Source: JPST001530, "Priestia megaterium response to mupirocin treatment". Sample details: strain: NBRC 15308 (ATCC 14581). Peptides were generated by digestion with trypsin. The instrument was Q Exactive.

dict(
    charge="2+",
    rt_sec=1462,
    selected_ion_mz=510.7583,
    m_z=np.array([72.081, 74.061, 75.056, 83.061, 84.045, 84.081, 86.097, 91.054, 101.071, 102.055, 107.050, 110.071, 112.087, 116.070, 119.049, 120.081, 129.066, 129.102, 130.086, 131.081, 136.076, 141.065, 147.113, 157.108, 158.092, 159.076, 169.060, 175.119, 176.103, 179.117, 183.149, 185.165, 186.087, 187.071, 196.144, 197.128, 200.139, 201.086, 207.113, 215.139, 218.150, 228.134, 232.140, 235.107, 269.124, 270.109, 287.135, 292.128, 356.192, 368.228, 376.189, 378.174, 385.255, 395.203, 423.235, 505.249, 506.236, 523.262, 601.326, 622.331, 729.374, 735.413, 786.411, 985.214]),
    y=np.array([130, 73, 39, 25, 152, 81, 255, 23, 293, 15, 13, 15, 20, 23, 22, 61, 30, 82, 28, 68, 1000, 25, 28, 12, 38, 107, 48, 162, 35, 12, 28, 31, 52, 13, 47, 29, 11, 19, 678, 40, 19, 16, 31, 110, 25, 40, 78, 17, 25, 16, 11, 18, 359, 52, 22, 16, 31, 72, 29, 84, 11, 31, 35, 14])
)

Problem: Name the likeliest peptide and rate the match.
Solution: AYGQTDPLR
Match confidence: 95%
Close rivals: n/a

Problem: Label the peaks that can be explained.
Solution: [(74.061, "immonium T"), (84.045, "immonium Q-NH3"), (86.097, "immonium L/I"), (101.071, "immonium Q"), (112.087, "immonium R-NH3"), (136.076, "immonium Y"), (157.108, "y(1)-H2O"), (158.092, "y(1)-NH3"), (175.119, "y(1)"), (186.087, "int(GQ)"), (207.113, "a(2)"), (235.107, "b(2)"), (292.128, "b(3)"), (356.192, "y(6)-H2O^2"), (368.228, "y(3)-NH3"), (385.255, "y(3)"), (601.326, "y(5)"), (786.411, "y(7)")]
Further peaks fit a co-eluting peptide: TGQLVQYGR (2+, m/z 511.27): b(2) 159.076, y(2) 232.140, b(3) 287.135, y(3) 395.203, y(4) 523.262, y(5) 622.331, y(6) 735.413